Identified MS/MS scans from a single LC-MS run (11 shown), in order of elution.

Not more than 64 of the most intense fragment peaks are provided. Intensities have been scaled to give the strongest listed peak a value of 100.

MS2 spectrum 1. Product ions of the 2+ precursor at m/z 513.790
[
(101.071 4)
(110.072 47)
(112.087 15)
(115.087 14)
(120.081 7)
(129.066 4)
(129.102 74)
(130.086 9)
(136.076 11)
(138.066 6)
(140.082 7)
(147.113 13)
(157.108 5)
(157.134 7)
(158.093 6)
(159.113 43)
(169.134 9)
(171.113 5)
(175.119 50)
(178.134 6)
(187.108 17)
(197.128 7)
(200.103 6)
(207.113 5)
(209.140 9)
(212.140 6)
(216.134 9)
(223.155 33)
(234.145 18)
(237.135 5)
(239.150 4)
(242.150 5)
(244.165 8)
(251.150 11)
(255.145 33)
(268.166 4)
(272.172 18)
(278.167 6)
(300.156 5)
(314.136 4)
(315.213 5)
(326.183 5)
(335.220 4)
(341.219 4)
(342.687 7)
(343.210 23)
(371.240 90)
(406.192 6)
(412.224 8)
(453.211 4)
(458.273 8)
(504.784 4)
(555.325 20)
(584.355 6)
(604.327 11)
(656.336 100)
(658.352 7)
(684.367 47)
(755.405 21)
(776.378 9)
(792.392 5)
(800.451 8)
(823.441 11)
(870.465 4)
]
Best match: SVRPTDVPR
Certainty: firm, 99%
Modifications: none
Molecular formula: C43H75N15O14
Species: Chlamydomonas reinhardtii
Matched peaks:
m/z 112.087: imm(R-NH3)
m/z 157.108: y1-H2O+
m/z 158.093: y1-NH3+
m/z 159.113: a2+
m/z 169.134: internal VP-CO
m/z 175.119: y1+
m/z 187.108: b2+
m/z 197.128: internal VP
m/z 255.145: y2-NH3+
m/z 272.172: y2+
m/z 314.136: internal PTD
m/z 315.213: a3+
m/z 326.183: b3-NH3+
m/z 342.687: y6++
m/z 343.210: b3+
m/z 371.240: y3+
m/z 412.224: y7-NH3++
m/z 504.784: p-H2O++
m/z 656.336: b6+
m/z 684.367: y6+
m/z 755.405: b7+
m/z 823.441: y7-NH3+

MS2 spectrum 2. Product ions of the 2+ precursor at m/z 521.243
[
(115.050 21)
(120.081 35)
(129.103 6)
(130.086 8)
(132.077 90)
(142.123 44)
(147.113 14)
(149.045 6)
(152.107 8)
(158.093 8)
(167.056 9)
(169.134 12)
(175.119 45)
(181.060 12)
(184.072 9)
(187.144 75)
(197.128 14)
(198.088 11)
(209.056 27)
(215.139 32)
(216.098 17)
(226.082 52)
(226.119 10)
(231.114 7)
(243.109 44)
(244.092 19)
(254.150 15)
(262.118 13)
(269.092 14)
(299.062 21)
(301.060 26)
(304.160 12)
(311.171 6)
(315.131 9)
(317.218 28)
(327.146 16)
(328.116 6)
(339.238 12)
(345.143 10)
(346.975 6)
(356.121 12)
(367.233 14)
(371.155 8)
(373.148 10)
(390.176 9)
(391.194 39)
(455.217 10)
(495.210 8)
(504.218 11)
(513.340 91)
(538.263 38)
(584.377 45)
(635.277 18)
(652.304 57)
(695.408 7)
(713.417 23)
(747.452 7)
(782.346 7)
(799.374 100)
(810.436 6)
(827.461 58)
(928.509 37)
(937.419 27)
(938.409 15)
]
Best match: NQFNFSER
Certainty: firm, 99%
Modifications: none
Molecular formula: C45H64N14O15
Matched peaks:
m/z 120.081: imm(F)
m/z 158.093: y1-NH3+
m/z 175.119: y1+
m/z 226.082: b2-NH3+
m/z 243.109: b2+
m/z 304.160: y2+
m/z 373.148: b3-NH3+
m/z 390.176: b3+
m/z 391.194: y3+
m/z 455.217: y7-H2O++
m/z 504.218: b4+
m/z 538.263: y4+
m/z 635.277: y5-NH3+
m/z 652.304: y5+
m/z 782.346: y6-NH3+
m/z 799.374: y6+
Likely co-fragmented peptide: ITNEAPVGIK, 2+, precursor 521.30. Ions: y1+ 147.113, b2+ 215.139, y3+ 317.218, y5+ 513.340, y6+ 584.377, y7+ 713.417, y8+ 827.461, y9+ 928.509

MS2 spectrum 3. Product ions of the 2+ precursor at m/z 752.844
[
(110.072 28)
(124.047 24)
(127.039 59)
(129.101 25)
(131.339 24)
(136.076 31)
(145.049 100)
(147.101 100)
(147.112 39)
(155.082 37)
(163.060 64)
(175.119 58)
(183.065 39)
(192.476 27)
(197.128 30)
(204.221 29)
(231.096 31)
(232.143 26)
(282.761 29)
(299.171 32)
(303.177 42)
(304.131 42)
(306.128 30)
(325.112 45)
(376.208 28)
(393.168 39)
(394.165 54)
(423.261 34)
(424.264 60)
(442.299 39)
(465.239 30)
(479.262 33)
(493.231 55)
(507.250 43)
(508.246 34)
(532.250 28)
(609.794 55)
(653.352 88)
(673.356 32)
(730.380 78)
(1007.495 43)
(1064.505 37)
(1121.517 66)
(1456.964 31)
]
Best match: GDGGPGGGGYGGEALAGR
Certainty: firm, 99%
Modifications: none
Molecular formula: C61H93N21O24
Species: Chlamydomonas reinhardtii
Matched peaks:
m/z 136.076: imm(Y)
m/z 175.119: y1+
m/z 232.143: y2+
m/z 303.177: y3+
m/z 609.794: y14++
m/z 673.356: y7+
m/z 730.380: y8+
m/z 1007.495: y11+
m/z 1064.505: y12+
m/z 1121.517: y13+

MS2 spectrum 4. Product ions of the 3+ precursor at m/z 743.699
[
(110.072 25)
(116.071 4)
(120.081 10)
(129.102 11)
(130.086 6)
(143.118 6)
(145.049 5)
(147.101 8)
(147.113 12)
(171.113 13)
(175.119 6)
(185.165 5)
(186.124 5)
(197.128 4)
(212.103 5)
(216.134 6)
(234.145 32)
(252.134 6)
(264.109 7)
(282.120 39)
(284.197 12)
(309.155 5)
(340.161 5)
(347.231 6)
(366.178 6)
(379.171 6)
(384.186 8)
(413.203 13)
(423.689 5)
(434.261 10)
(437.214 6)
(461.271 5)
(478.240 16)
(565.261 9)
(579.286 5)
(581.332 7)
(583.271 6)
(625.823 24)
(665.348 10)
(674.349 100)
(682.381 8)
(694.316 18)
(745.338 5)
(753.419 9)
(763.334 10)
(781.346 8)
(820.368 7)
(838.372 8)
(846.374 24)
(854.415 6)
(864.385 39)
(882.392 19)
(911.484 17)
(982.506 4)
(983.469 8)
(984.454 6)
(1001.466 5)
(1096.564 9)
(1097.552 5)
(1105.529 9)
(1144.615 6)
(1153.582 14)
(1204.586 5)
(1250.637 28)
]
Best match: SGHPVTDSTPPGGGAGTATFSISK
Certainty: firm, 99%
Modifications: none
Molecular formula: C95H149N27O35
Species: Chlamydomonas reinhardtii
Matched peaks:
m/z 110.072: imm(H)
m/z 120.081: imm(F)
m/z 129.102: y1-H2O+
m/z 130.086: y1-NH3+
m/z 147.113: y1+
m/z 197.128: internal PV
m/z 212.103: internal PGG
m/z 216.134: y2-H2O+
m/z 234.145: y2+
m/z 252.134: internal PPG
m/z 264.109: b3-H2O+
m/z 282.120: b3+
m/z 309.155: internal PPGG
m/z 340.161: internal PGGGA
m/z 347.231: y3+
m/z 366.178: internal PPGGG
m/z 379.171: b4+
m/z 413.203: internal PVTD
m/z 434.261: y4+
m/z 437.214: internal PPGGGA
m/z 478.240: b5+
m/z 579.286: b6+
m/z 581.332: y5+
m/z 625.823: y14++
m/z 665.348: y6-NH3+
m/z 674.349: y15++
m/z 682.381: y6+
m/z 694.316: b7+
m/z 753.419: y7+
m/z 763.334: b8-H2O+
m/z 781.346: b8+
m/z 864.385: b9-H2O+
m/z 882.392: b9+
m/z 911.484: y9+
m/z 1096.564: y12+
m/z 1153.582: y13+
m/z 1250.637: y14+

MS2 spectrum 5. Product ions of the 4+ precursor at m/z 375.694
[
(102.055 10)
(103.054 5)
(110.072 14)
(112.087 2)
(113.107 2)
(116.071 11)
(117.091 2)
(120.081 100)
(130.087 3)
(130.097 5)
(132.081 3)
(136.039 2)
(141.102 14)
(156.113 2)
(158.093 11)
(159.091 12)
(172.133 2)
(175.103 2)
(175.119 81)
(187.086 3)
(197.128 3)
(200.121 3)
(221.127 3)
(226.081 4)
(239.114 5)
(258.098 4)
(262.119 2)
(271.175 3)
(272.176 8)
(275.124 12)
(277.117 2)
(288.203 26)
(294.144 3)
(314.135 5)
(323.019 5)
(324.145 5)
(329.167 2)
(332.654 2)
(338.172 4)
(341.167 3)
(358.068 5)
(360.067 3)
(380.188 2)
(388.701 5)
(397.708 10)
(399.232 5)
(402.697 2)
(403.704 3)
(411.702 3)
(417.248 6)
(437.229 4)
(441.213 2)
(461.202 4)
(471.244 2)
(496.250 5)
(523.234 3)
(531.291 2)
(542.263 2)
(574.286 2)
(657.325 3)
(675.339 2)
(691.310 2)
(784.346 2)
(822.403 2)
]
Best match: IWHHTFFNELR
Certainty: firm, 99%
Modifications: none
Molecular formula: C72H98N20O16
Species: Chlamydomonas reinhardtii
Matched peaks:
m/z 102.055: imm(E)
m/z 110.072: imm(H)
m/z 112.087: imm(R-NH3)
m/z 120.081: imm(F)
m/z 158.093: y1-NH3+
m/z 159.091: imm(W)
m/z 175.119: y1+
m/z 200.121: y3-H2O++
m/z 239.114: internal HT
m/z 262.119: internal FN
m/z 271.175: y2-NH3+
m/z 272.176: a2+
m/z 275.124: internal HH
m/z 288.203: y2+
m/z 324.145: internal WH
m/z 329.167: b5-H2O++
m/z 338.172: b5++
m/z 399.232: y3-H2O+
m/z 402.697: b6-H2O++
m/z 411.702: b6++
m/z 417.248: y3+
m/z 437.229: b3+
m/z 461.202: internal WHH
m/z 531.291: y4+
m/z 542.263: b8++
m/z 574.286: b4+
m/z 657.325: b5-H2O+
m/z 675.339: b5+
m/z 822.403: b6+

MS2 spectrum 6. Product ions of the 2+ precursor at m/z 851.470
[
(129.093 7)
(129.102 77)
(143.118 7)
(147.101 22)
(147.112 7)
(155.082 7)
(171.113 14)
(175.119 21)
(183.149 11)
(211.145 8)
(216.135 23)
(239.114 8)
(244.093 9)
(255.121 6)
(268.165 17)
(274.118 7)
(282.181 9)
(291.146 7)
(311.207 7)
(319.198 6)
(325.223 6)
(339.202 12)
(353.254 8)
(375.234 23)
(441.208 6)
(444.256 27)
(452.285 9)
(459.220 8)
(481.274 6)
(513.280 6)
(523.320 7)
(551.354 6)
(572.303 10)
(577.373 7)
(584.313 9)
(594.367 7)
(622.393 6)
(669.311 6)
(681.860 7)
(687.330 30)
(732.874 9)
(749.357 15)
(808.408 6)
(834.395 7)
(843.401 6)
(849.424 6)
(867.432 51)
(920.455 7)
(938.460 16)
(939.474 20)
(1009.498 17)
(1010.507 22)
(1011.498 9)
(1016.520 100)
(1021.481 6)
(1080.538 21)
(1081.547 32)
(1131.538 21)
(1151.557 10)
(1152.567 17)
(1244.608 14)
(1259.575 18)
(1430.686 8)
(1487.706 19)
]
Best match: VALGPLAAAAPGEAGHTAK
Certainty: firm, 99%
Modifications: none
Molecular formula: C75H124N22O23
Species: Chlamydomonas reinhardtii
Matched peaks:
m/z 129.102: y1-H2O+
m/z 143.118: a2+
m/z 147.112: y1+
m/z 171.113: b2+
m/z 268.165: internal LGP
m/z 282.181: internal PLA
m/z 319.198: y3+
m/z 339.202: internal ALGP
m/z 513.280: y5+
m/z 551.354: b6+
m/z 584.313: y6+
m/z 622.393: b7+
m/z 849.424: y9-H2O+
m/z 867.432: y9+
m/z 920.455: y10-H2O+
m/z 938.460: y10+
m/z 1009.498: y11+
m/z 1080.538: y12+
Likely co-fragmented peptide: SKGGELDPAVC(cam)VDSLR, 2+, precursor 851.93. Ions: y1+ 175.119, b2+ 216.135, y3+ 375.234, b5+ 459.220, b6+ 572.303, b7+ 687.330, y6+ 749.357, y9+ 1016.520, y10+ 1131.538, y13+ 1430.686, y14+ 1487.706

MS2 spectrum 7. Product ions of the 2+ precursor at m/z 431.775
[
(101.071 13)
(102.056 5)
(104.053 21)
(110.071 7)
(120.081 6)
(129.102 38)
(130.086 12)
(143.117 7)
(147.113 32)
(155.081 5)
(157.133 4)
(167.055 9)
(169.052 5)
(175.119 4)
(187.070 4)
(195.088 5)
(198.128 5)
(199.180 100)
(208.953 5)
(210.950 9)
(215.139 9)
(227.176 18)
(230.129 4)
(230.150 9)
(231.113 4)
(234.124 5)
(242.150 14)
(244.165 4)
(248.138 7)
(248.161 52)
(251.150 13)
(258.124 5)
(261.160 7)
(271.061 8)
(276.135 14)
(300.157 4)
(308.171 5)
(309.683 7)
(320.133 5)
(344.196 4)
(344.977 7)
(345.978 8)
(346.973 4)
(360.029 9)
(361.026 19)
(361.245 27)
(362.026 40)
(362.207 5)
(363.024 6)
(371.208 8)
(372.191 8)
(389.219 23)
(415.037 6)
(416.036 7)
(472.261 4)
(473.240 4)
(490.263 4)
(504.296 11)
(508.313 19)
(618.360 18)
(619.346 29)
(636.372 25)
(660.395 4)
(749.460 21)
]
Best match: LLQFLTK
Certainty: firm, 99%
Modifications: none
Molecular formula: C42H71N9O10
Species: Chlamydomonas reinhardtii
Matched peaks:
m/z 101.071: imm(Q)
m/z 120.081: imm(F)
m/z 129.102: y1-H2O+
m/z 130.086: y1-NH3+
m/z 147.113: y1+
m/z 199.180: a2+
m/z 215.139: internal LT
m/z 227.176: b2+
m/z 230.150: y2-H2O+
m/z 242.150: internal LQ
m/z 248.138: internal QF-CO
m/z 248.161: y2+
m/z 261.160: internal FL
m/z 276.135: internal QF
m/z 309.683: y5-H2O++
m/z 344.196: internal FLT-H2O
m/z 361.245: y3+
m/z 362.207: internal FLT
m/z 389.219: internal LQF
m/z 490.263: internal QFLT
m/z 508.313: y4+
m/z 618.360: y5-H2O+
m/z 619.346: y5-NH3+
m/z 636.372: y5+
m/z 749.460: y6+

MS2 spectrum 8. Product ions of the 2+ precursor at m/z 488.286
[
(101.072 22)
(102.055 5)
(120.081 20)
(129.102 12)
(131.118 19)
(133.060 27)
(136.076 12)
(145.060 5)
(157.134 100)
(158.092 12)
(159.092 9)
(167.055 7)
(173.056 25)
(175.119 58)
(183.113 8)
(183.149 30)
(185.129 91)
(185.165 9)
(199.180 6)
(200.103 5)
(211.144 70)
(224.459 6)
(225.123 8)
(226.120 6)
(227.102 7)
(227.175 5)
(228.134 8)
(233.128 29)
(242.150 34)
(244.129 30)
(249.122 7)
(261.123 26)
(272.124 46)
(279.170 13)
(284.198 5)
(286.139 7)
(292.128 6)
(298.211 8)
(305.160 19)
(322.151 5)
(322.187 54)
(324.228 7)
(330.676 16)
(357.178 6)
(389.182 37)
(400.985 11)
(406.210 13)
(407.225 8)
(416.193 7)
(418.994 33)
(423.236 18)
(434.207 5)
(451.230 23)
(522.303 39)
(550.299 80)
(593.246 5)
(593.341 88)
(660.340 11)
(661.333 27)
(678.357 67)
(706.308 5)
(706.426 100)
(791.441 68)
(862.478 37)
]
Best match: LALQVEFR
Certainty: firm, 99%
Modifications: none
Molecular formula: C45H74N12O12
Matched peaks:
m/z 101.072: imm(Q)
m/z 102.055: imm(E)
m/z 120.081: imm(F)
m/z 157.134: a2+
m/z 158.092: y1-NH3+
m/z 175.119: y1+
m/z 185.129: b2+
m/z 228.134: internal QV
m/z 242.150: internal LQ
m/z 298.211: b3+
m/z 305.160: y2-NH3+
m/z 322.187: y2+
m/z 330.676: y5-H2O++
m/z 357.178: internal QVE
m/z 434.207: y3-NH3+
m/z 451.230: y3+
m/z 550.299: y4+
m/z 660.340: y5-H2O+
m/z 661.333: y5-NH3+
m/z 678.357: y5+
m/z 791.441: y6+
m/z 862.478: y7+
Likely co-fragmented peptide: DGVLAVTFR, 2+, precursor 489.28. Ions: b2+ 173.056, b3+ 272.124, y3+ 423.236, y4+ 522.303, y5+ 593.341, y6+ 706.426

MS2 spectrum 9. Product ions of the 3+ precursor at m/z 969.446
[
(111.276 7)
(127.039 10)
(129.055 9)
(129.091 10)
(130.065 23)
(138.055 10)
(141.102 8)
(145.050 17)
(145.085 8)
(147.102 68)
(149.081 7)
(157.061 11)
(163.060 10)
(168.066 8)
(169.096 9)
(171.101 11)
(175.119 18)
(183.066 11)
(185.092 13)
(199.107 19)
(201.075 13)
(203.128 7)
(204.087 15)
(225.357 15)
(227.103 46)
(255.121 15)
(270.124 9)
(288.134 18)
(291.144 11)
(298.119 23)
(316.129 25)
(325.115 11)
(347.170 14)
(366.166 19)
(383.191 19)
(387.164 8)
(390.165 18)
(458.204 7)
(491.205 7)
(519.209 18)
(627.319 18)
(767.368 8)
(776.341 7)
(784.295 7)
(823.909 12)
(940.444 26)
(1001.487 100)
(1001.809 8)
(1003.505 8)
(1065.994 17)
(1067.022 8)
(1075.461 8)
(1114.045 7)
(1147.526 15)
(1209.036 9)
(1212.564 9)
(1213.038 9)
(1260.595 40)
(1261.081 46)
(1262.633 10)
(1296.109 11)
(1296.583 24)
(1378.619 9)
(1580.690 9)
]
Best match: EWAPEYEPEEIRPPQDTPDVHSER
Certainty: good, 90%
Modifications: none
Molecular formula: C127H184N34O45
Species: Chlamydomonas reinhardtii
Matched peaks:
m/z 175.119: y1+
m/z 288.134: a2+
m/z 298.119: b2-H2O+
m/z 316.129: b2+
m/z 387.164: b3+
m/z 390.165: internal PEY
m/z 519.209: internal PEYE
m/z 627.319: y5+
m/z 767.368: y13++
m/z 823.909: y14++
m/z 940.444: y8+
m/z 1001.487: y17++
m/z 1065.994: y18++
m/z 1147.526: y19++
m/z 1260.595: y21++
m/z 1296.109: y22++

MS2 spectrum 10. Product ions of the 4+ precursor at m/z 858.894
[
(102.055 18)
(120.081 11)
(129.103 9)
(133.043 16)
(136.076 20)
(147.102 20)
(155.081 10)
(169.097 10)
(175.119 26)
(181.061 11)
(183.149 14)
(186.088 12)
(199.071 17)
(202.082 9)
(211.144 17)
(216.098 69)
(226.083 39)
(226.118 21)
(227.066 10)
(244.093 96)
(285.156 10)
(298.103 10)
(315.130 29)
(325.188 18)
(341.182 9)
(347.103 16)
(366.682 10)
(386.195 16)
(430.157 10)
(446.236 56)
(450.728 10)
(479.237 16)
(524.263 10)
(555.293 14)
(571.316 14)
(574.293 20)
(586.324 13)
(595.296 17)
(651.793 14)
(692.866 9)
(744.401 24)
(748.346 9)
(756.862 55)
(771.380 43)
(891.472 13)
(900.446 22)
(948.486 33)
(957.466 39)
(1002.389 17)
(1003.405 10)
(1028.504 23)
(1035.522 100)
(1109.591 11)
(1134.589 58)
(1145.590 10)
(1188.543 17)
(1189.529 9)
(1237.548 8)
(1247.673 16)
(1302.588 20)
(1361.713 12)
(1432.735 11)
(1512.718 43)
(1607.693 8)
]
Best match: NEADC(cam)GEASFTRPDGTVIPLNC(cam)AGPAHAYWR
Certainty: good, 90%
Modifications: carbamidomethylation on C5 and carbamidomethylation on C22
Molecular formula: C147H218N44O48S2
Species: Chlamydomonas reinhardtii
Matched peaks:
m/z 102.055: imm(E)
m/z 120.081: imm(F)
m/z 133.043: imm(C(cam))
m/z 136.076: imm(Y)
m/z 155.081: internal GP
m/z 169.097: internal PA
m/z 175.119: y1+
m/z 183.149: internal IP-CO
m/z 211.144: internal IP
m/z 216.098: a2+
m/z 226.083: b2-H2O+
m/z 226.118: internal AGP
m/z 227.066: b2-NH3+
m/z 244.093: b2+
m/z 298.103: b3-NH3+
m/z 315.130: b3+
m/z 325.188: internal PLN
m/z 347.103: internal ADC(cam)
m/z 366.682: y5++
m/z 430.157: b4+
m/z 450.728: y7++
m/z 479.237: y8++
m/z 524.263: y3+
m/z 595.296: y4+
m/z 651.793: y11++
m/z 748.346: y13-NH3++
m/z 756.862: y13++
m/z 900.446: y7+
m/z 957.466: y8+
m/z 1028.504: y9+
m/z 1188.543: y10+
m/z 1302.588: y11+
m/z 1512.718: y13+

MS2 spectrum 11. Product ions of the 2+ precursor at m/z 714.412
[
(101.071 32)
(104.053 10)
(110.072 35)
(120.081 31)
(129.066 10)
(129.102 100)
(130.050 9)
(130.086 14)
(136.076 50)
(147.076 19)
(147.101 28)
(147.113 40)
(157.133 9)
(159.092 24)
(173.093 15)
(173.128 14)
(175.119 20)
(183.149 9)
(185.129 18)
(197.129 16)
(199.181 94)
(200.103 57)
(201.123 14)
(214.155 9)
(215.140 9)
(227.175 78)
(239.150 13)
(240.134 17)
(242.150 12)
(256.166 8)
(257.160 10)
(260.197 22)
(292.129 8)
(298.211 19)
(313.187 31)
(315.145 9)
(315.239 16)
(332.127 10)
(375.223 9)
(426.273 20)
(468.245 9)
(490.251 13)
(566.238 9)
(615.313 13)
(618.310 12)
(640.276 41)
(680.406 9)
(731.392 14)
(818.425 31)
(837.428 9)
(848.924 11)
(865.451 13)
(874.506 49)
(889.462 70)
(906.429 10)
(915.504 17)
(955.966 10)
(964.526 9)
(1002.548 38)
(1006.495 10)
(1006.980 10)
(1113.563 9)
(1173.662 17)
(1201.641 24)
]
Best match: LLAQIASLQDDIK
Certainty: firm, 99%
Modifications: none
Molecular formula: C63H110N16O21
Species: Chlamydomonas reinhardtii
Matched peaks:
m/z 101.071: imm(Q)
m/z 129.102: y1-H2O+
m/z 130.086: y1-NH3+
m/z 147.113: y1+
m/z 199.181: a2+
m/z 227.175: b2+
m/z 260.197: y2+
m/z 298.211: b3+
m/z 313.187: internal LAQ
m/z 375.223: y3+
m/z 426.273: b4+
m/z 490.251: y4+
m/z 618.310: y5+
m/z 731.392: y6+
m/z 818.425: y7+
m/z 889.462: y8+
m/z 1002.548: y9+
m/z 1201.641: y11+

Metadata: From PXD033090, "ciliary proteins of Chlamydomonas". The sample was taken from Chlamydomonas reinhardtii. The sample: strain: 21gr (CC-1690, mt+); genotype: wild type; material: cilia. Proteolysis: trypsin. MS/MS on Q Exactive HF, fragmentation by HCD.